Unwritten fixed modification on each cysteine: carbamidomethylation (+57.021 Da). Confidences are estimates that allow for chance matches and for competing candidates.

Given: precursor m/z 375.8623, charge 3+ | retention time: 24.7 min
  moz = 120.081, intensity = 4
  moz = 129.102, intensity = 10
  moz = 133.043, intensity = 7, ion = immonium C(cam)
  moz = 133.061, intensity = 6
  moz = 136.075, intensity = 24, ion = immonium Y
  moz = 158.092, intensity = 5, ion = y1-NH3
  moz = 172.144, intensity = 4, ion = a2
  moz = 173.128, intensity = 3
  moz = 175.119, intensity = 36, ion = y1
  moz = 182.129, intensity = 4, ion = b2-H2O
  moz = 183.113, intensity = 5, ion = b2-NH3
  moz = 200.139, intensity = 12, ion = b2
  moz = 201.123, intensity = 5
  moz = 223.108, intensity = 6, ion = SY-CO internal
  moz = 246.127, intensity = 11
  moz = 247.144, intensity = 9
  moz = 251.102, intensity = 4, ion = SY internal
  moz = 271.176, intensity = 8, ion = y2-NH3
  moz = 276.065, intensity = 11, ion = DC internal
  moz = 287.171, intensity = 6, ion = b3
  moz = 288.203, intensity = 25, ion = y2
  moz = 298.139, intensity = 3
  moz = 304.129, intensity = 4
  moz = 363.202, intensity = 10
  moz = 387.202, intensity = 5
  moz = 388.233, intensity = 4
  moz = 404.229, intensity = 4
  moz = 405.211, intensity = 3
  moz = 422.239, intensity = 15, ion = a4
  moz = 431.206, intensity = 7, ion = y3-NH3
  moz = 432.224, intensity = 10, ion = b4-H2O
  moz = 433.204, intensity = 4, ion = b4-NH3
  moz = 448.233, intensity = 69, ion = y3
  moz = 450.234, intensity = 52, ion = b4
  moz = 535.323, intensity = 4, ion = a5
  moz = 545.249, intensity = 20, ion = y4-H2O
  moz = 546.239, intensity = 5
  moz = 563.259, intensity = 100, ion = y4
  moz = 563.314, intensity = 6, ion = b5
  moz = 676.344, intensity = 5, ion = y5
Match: KASYLDCIR (confidence 0.99)
Modified residues: only the fixed ones | Elemental formula: C48H80N14O15S | Precursor error: +0.2 ppm | Matched intensity: 84% | Source protein: Serotransferrin (TF, P02787) | Organism: Homo sapiens | Measured neutral mass: 1124.565 Da | Residues whose order the peaks leave open: K1-A2

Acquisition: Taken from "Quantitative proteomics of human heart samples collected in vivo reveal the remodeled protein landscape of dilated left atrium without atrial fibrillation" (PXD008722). The sample is from Homo sapiens. Recorded for this sample: material: right atrium biopsy; clinical group: mitral valve regurgitation; fraction: 1. The sample was digested using trypsin. Note that the data were acquired on Q Exactive with HCD fragmentation.